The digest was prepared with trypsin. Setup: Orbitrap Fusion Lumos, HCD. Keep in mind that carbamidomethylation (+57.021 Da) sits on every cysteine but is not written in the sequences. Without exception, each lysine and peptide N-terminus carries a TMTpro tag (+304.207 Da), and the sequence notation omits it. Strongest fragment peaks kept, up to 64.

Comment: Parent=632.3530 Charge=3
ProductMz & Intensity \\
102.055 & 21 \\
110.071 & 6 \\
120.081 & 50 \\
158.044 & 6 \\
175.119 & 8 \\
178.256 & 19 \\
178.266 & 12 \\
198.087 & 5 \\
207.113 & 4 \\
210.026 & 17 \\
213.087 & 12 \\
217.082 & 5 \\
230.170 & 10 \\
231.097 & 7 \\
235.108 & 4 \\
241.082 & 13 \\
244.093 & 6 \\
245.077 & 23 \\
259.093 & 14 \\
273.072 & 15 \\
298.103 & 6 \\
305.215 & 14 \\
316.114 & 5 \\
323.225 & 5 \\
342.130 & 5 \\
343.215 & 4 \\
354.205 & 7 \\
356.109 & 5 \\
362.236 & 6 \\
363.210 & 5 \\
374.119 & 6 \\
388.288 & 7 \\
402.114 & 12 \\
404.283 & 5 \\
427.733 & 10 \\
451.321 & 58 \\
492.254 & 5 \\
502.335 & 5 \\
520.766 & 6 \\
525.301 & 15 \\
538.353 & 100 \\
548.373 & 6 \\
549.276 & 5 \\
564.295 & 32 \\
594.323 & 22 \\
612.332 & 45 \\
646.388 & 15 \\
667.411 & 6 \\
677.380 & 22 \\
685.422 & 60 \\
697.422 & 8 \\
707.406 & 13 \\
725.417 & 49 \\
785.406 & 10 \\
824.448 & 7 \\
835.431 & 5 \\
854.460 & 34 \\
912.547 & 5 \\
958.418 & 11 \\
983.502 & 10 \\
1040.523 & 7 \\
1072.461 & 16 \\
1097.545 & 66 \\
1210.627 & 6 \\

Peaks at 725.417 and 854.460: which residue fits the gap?
It works out to 129.043, which fits glutamate (E) (residue mass 129.043).

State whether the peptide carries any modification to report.
No modification to report.

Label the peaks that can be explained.
451.32 (y1), 538.35 (y2), 685.42 (y3), 343.22 (y3²⁺), 912.55 (y6), 362.24 (b1), 525.30 (b2), 612.33 (b3), 725.42 (b4), 854.46 (b5), 983.50 (b6), 1040.52 (b7), 1097.55 (b8), 1210.63 (b9), 667.41 (y3-H2O), 594.32 (b3-H2O), 707.41 (b4-H2O), 697.42 (a4), 207.11 (int. FS-CO), 231.10 (int. EE-CO), 235.11 (int. FS), 241.08 (int. EE-H2O), 244.09 (int. EGG), 259.09 (int. EE), 298.10 (int. EEG-H2O), 316.11 (int. EEG), 102.06 (E immonium), 120.08 (F immonium), 305.22 (intact tag)

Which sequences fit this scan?
GYSIEEGGLFSK
How sure: high